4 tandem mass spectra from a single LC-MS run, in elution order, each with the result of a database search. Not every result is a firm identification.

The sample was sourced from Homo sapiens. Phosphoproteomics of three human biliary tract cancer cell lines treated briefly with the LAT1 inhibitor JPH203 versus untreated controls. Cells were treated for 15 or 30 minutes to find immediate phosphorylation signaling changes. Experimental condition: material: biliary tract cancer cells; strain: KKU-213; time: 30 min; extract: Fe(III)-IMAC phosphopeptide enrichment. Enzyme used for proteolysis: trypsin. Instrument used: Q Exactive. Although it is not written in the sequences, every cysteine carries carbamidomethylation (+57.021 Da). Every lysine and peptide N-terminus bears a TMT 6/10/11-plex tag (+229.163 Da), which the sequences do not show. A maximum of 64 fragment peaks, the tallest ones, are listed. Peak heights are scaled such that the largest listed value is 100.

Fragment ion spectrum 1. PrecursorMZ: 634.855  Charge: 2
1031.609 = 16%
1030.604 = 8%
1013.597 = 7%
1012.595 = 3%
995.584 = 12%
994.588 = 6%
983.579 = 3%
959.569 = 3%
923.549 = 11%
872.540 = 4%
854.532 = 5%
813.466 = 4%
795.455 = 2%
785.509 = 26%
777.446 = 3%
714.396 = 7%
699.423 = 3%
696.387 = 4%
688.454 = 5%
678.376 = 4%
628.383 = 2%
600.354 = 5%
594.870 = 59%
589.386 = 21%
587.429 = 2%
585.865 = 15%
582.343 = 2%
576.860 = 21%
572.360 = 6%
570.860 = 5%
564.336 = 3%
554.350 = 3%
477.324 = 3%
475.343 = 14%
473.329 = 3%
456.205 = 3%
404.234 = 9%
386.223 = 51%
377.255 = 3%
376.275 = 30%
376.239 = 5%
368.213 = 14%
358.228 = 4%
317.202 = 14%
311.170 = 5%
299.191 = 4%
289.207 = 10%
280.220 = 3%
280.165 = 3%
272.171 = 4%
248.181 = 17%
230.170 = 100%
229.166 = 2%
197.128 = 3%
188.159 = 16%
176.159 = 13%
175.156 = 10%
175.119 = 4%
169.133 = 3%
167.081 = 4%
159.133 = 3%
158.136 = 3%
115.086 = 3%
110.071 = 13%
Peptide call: SS[Phospho]PVNVK (90%) or S[Phospho]SPVNVK (5%)
The doubt is over which residue is modified.
Molecular formula: C47[13C]8H96N11[15N]2O18P | Share of listed intensity explained: 48% | Cleavages seen: 6 of 6 | Source protein: Heterogeneous nuclear ribonucleoprotein U (HNRNPU, Q00839) | Residues: 3-9 | Taxon: Homo sapiens
Assignments, taking the likeliest candidate:
1031.609 = 16% "unknown"
1030.604 = 8% "unknown"
1013.597 = 7% "unknown"
1012.595 = 3% "unknown"
995.584 = 12% "unknown"
994.588 = 6% "unknown"
983.579 = 3% "unknown"
959.569 = 3% "unknown"
923.549 = 11% "unknown"
872.540 = 4% "unknown"
854.532 = 5% "y6-H3PO4"
813.466 = 4% "unknown"
795.455 = 2% "b6-H3PO4"
785.509 = 26% "y5"
777.446 = 3% "unknown"
714.396 = 7% "unknown"
699.423 = 3% "unknown"
696.387 = 4% "b5-H3PO4"
688.454 = 5% "y4"
678.376 = 4% "unknown"
628.383 = 2% "unknown"
600.354 = 5% "unknown"
594.870 = 59% "unknown"
589.386 = 21% "y3"
587.429 = 2% "unknown"
585.865 = 15% "parent-H3PO4^2"
582.343 = 2% "b4-H3PO4"
576.860 = 21% "unknown"
572.360 = 6% "y3-NH3"
570.860 = 5% "unknown"
564.336 = 3% "unknown"
554.350 = 3% "unknown"
477.324 = 3% "unknown"
475.343 = 14% "y2"
473.329 = 3% "unknown"
456.205 = 3% "a2"
404.234 = 9% "unknown"
386.223 = 51% "b2-H3PO4"
377.255 = 3% "unknown"
376.275 = 30% "y1"
376.239 = 5% "unknown"
368.213 = 14% "unknown"
358.228 = 4% "unknown"
317.202 = 14% "b1"
311.170 = 5% "int. PVN"
299.191 = 4% "unknown"
289.207 = 10% "a1"
280.220 = 3% "unknown"
280.165 = 3% "unknown"
272.171 = 4% "unknown"
248.181 = 17% "unknown"
230.170 = 100% "whole tag"
229.166 = 2% "unknown"
197.128 = 3% "unknown"
188.159 = 16% "unknown"
176.159 = 13% "unknown"
175.156 = 10% "unknown"
175.119 = 4% "unknown"
169.133 = 3% "unknown"
167.081 = 4% "unknown"
159.133 = 3% "unknown"
158.136 = 3% "unknown"
115.086 = 3% "unknown"
110.071 = 13% "unknown"

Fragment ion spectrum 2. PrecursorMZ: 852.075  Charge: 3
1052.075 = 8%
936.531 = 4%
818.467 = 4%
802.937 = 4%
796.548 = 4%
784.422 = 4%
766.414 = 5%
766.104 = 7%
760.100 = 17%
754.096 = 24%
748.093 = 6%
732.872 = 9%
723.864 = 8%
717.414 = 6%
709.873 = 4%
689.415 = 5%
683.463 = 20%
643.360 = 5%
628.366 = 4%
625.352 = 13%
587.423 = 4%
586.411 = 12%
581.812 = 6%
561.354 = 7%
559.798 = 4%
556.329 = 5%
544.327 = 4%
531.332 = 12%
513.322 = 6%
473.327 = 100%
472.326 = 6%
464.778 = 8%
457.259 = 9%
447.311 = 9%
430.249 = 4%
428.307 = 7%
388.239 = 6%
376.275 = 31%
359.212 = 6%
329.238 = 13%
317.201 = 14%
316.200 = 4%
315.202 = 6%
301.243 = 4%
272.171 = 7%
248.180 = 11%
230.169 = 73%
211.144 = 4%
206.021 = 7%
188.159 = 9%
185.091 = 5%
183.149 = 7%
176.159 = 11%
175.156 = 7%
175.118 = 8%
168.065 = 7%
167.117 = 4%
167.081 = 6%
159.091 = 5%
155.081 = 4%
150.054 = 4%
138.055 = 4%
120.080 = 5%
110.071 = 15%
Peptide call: SAS[Phospho]VS[Phospho]PTRNSS[Phospho]NTLPIPK (10%) or SAS[Phospho]VS[Phospho]PTRNS[Phospho]SNTLPIPK (10%) or SAS[Phospho]VSPTRNS[Phospho]S[Phospho]NTLPIPK (10%) or SAS[Phospho]VS[Phospho]PTRNSSNT[Phospho]LPIPK (5%) or something else (65%)
The doubt is over which residue is modified.
Assignments, taking the likeliest candidate:
1052.075 = 8% "unknown"
936.531 = 4% "unknown"
818.467 = 4% "y13-H3PO4^2"
802.937 = 4% "unknown"
796.548 = 4% "y5"
784.422 = 4% "unknown"
766.414 = 5% "unknown"
766.104 = 7% "unknown"
760.100 = 17% "unknown"
754.096 = 24% "unknown"
748.093 = 6% "unknown"
732.872 = 9% "unknown"
723.864 = 8% "unknown"
717.414 = 6% "unknown"
709.873 = 4% "unknown"
689.415 = 5% "unknown"
683.463 = 20% "y4"
643.360 = 5% "unknown"
628.366 = 4% "unknown"
625.352 = 13% "unknown"
587.423 = 4% "unknown"
586.411 = 12% "y3"
581.812 = 6% "unknown"
561.354 = 7% "unknown"
559.798 = 4% "unknown"
556.329 = 5% "b4-H3PO4"
544.327 = 4% "unknown"
531.332 = 12% "unknown"
513.322 = 6% "unknown"
473.327 = 100% "y2"
472.326 = 6% "unknown"
464.778 = 8% "unknown"
457.259 = 9% "b3-H3PO4"
447.311 = 9% "unknown"
430.249 = 4% "unknown"
428.307 = 7% "unknown"
388.239 = 6% "b2"
376.275 = 31% "y1"
359.212 = 6% "unknown"
329.238 = 13% "unknown"
317.201 = 14% "b1"
316.200 = 4% "unknown"
315.202 = 6% "unknown"
301.243 = 4% "unknown"
272.171 = 7% "unknown"
248.180 = 11% "unknown"
230.169 = 73% "whole tag"
211.144 = 4% "unknown"
206.021 = 7% "unknown"
188.159 = 9% "unknown"
185.091 = 5% "unknown"
183.149 = 7% "unknown"
176.159 = 11% "unknown"
175.156 = 7% "unknown"
175.118 = 8% "unknown"
168.065 = 7% "unknown"
167.117 = 4% "unknown"
167.081 = 6% "unknown"
159.091 = 5% "unknown"
155.081 = 4% "unknown"
150.054 = 4% "unknown"
138.055 = 4% "unknown"
120.080 = 5% "unknown"
110.071 = 15% "unknown"

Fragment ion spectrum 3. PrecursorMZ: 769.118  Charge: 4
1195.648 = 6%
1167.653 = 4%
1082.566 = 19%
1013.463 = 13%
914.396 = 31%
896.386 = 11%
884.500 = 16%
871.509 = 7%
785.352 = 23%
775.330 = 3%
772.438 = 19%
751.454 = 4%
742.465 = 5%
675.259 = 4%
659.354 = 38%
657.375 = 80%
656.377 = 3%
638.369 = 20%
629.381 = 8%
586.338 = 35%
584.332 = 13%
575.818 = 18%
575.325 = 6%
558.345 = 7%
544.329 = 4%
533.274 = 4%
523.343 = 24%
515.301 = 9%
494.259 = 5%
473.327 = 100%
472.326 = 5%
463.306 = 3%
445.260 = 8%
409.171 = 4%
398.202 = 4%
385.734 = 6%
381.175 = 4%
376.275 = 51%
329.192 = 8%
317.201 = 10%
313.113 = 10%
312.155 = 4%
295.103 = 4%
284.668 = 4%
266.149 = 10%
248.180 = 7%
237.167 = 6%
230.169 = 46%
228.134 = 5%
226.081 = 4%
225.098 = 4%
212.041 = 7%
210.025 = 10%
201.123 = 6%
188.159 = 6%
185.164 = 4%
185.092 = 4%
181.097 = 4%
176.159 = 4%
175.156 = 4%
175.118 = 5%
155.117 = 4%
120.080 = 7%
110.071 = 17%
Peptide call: NTVDLVTTCHIHS[Phospho]SSDDEIDFK selected as M+2 (20%) or NTVDLVT[Phospho]TCHIHSSSDDEIDFK selected as M+2 (15%) or NTVDLVTTCHIHSS[Phospho]SDDEIDFK selected as M+2 (15%) or NTVDLVTTCHIHSSS[Phospho]DDEIDFK selected as M+2 (15%) or something else (35%)
The doubt is over which residue is modified.
Assignments, taking the likeliest candidate:
1195.648 = 6% "unknown"
1167.653 = 4% "unknown"
1082.566 = 19% "unknown"
1013.463 = 13% "unknown"
914.396 = 31% "unknown"
896.386 = 11% "unknown"
884.500 = 16% "unknown"
871.509 = 7% "b6"
785.352 = 23% "unknown"
775.330 = 3% "unknown"
772.438 = 19% "b5"
751.454 = 4% "y4"
742.465 = 5% "unknown"
675.259 = 4% "unknown"
659.354 = 38% "b4"
657.375 = 80% "unknown"
656.377 = 3% "unknown"
638.369 = 20% "y3"
629.381 = 8% "unknown"
586.338 = 35% "unknown"
584.332 = 13% "unknown"
575.818 = 18% "unknown"
575.325 = 6% "unknown"
558.345 = 7% "unknown"
544.329 = 4% "b3"
533.274 = 4% "unknown"
523.343 = 24% "y2"
515.301 = 9% "unknown"
494.259 = 5% "unknown"
473.327 = 100% "unknown"
472.326 = 5% "unknown"
463.306 = 3% "unknown"
445.260 = 8% "b2"
409.171 = 4% "unknown"
398.202 = 4% "unknown"
385.734 = 6% "unknown"
381.175 = 4% "unknown"
376.275 = 51% "y1"
329.192 = 8% "unknown"
317.201 = 10% "unknown"
313.113 = 10% "unknown"
312.155 = 4% "unknown"
295.103 = 4% "unknown"
284.668 = 4% "unknown"
266.149 = 10% "unknown"
248.180 = 7% "unknown"
237.167 = 6% "unknown"
230.169 = 46% "whole tag"
228.134 = 5% "unknown"
226.081 = 4% "unknown"
225.098 = 4% "unknown"
212.041 = 7% "unknown"
210.025 = 10% "unknown"
201.123 = 6% "unknown"
188.159 = 6% "unknown"
185.164 = 4% "unknown"
185.092 = 4% "unknown"
181.097 = 4% "unknown"
176.159 = 4% "unknown"
175.156 = 4% "unknown"
175.118 = 5% "unknown"
155.117 = 4% "unknown"
120.080 = 7% "immonium F"
110.071 = 17% "immonium H"

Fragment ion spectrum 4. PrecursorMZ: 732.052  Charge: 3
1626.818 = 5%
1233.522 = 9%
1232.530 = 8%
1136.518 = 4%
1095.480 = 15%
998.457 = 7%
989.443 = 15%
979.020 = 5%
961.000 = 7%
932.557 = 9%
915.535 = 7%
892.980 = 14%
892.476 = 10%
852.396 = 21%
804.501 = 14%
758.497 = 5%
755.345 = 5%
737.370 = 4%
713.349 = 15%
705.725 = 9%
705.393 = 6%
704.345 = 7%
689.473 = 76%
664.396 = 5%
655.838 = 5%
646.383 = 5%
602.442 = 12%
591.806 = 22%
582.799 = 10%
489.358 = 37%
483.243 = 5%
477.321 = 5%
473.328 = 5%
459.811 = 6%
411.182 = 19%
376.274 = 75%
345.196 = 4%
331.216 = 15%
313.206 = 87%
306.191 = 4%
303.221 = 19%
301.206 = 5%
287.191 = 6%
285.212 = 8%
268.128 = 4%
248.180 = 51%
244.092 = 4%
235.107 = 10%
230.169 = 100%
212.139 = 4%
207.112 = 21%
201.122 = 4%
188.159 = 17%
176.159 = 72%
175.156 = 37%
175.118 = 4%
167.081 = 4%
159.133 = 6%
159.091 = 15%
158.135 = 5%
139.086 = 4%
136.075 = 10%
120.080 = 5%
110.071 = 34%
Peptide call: TPPRWAEDQN[Deamidated]S[Phospho]LLK (55%) or TPPRWAEDQNS[Phospho]LLK selected as M+1 (15%) or T[Phospho]PPRWAEDQNSLLK selected as M+1 (15%) or something else (15%)
Assignments, taking the likeliest candidate:
1626.818 = 5% "unknown"
1233.522 = 9% "unknown"
1232.530 = 8% "unknown"
1136.518 = 4% "unknown"
1095.480 = 15% "unknown"
998.457 = 7% "unknown"
989.443 = 15% "unknown"
979.020 = 5% "unknown"
961.000 = 7% "unknown"
932.557 = 9% "unknown"
915.535 = 7% "unknown"
892.980 = 14% "unknown"
892.476 = 10% "unknown"
852.396 = 21% "unknown"
804.501 = 14% "unknown"
758.497 = 5% "unknown"
755.345 = 5% "int. PRWAED"
737.370 = 4% "int. PPRWAE"
713.349 = 15% "b10^2"
705.725 = 9% "unknown"
705.393 = 6% "unknown"
704.345 = 7% "b10-H2O^2"
689.473 = 76% "unknown"
664.396 = 5% "b4-NH3"
655.838 = 5% "b9^2"
646.383 = 5% "unknown"
602.442 = 12% "y3"
591.806 = 22% "b8^2"
582.799 = 10% "b8-H2O^2"
489.358 = 37% "y2"
483.243 = 5% "unknown"
477.321 = 5% "unknown"
473.328 = 5% "unknown"
459.811 = 6% "unknown"
411.182 = 19% "unknown"
376.274 = 75% "y1"
345.196 = 4% "unknown"
331.216 = 15% "b1"
313.206 = 87% "unknown"
306.191 = 4% "unknown"
303.221 = 19% "a1"
301.206 = 5% "unknown"
287.191 = 6% "unknown"
285.212 = 8% "unknown"
268.128 = 4% "unknown"
248.180 = 51% "unknown"
244.092 = 4% "unknown"
235.107 = 10% "unknown"
230.169 = 100% "whole tag"
212.139 = 4% "unknown"
207.112 = 21% "unknown"
201.122 = 4% "unknown"
188.159 = 17% "unknown"
176.159 = 72% "unknown"
175.156 = 37% "unknown"
175.118 = 4% "unknown"
167.081 = 4% "unknown"
159.133 = 6% "unknown"
159.091 = 15% "immonium W"
158.135 = 5% "unknown"
139.086 = 4% "unknown"
136.075 = 10% "unknown"
120.080 = 5% "unknown"
110.071 = 34% "unknown"